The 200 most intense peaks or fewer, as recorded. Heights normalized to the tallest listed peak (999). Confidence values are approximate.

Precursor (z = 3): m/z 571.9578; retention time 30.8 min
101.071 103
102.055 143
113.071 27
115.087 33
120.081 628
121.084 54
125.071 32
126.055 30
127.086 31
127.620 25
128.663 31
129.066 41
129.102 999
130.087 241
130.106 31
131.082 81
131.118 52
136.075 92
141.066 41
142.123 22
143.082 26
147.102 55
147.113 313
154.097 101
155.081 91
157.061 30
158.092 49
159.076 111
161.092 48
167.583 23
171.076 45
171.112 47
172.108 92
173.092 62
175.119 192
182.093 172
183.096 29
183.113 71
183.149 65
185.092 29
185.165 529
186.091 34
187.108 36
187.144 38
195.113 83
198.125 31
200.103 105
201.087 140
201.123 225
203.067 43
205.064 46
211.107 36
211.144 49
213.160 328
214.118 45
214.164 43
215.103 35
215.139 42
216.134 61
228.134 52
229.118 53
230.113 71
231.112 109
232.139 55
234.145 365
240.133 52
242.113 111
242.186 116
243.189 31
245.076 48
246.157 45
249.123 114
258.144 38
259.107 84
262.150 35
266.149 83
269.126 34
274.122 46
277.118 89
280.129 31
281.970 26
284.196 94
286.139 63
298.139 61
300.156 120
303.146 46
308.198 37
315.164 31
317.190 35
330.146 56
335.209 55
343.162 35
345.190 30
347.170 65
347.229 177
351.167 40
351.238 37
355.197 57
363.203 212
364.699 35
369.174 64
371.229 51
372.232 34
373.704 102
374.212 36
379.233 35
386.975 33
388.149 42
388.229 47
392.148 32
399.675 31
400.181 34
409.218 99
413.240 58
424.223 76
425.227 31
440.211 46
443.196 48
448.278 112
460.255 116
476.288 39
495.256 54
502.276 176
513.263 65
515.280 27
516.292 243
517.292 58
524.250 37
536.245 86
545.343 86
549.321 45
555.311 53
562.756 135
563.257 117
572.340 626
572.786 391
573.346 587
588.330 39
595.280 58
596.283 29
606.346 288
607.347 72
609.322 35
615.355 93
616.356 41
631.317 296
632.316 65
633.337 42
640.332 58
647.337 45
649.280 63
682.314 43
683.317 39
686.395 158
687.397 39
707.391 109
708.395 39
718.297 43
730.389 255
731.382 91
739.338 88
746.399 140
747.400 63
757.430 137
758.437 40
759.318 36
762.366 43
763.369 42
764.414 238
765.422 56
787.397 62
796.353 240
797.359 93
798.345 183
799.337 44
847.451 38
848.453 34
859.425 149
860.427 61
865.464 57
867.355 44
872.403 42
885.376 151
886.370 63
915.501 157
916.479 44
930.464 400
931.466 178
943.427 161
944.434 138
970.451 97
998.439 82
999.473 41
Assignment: IKEFEDSTGTGTTISK (99%)
Mods: none
Bond coverage: 13 of 15
Organism: Chlamydomonas reinhardtii
Precursor neutral mass: 1712.852 Da
Stretches of unproven order: I1-K2, F4-E5
Marked peaks: y1 at 147.113; y2 at 234.145; y3 at 347.229; y4 at 448.278; y5 at 549.321; y6 at 606.346; y7 at 707.391; y8 at 764.414; y9 at 865.464; b2 at 242.186; b3 at 371.229; b5 at 647.337; b6 at 762.366; y1-H2O at 129.102; y1-NH3 at 130.087; y2-H2O at 216.134; y6-H2O at 588.330; y8-H2O at 746.399; y8-H2O++ at 373.704; y9-H2O at 847.451; b5-H2O++ at 315.164; int. FED at 392.148; immonium E at 102.055; immonium F at 120.081; immonium F isotope at 121.084; y1-H2O isotope at 130.106; b2 isotope at 243.189; y6 isotope at 607.347; y7 isotope at 708.395; y8-H2O isotope at 747.400; b6 isotope at 763.369; y8 isotope at 765.422; y9-H2O isotope at 848.453

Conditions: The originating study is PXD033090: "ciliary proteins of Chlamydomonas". Sampled organism(s): Chlamydomonas reinhardtii. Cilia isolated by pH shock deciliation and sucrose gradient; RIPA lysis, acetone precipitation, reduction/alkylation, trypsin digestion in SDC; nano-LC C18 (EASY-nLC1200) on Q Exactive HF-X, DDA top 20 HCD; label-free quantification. Sample details: strain: 21gr (CC-1690, mt+); genotype: wild type; material: cilia. Digestion enzyme: trypsin. Precursors were fragmented using HCD.